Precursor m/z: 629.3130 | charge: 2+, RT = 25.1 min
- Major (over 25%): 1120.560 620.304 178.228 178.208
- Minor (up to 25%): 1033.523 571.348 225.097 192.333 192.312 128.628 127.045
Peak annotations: 225.097 = b2+ | 620.304 = p-H2O++ | 1033.523 = y8+ | 1120.560 = y9+
Candidate peptides:
- HSLASTDEK[GG]R [low, 60%]
Observed mass: 1256.611 Da

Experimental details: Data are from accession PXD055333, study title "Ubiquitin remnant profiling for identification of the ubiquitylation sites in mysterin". The sample is from Homo sapiens. Recorded for this sample: strain: HEK293T; material: cells; genotype: mysterin RING finger mutant (H4014N) overexpression; extract: K-ε-GG ubiquitin remnant peptide enrichment. Proteins were proteolysed with trypsin. Fragmentation: HCD; instrument: Orbitrap Fusion Lumos.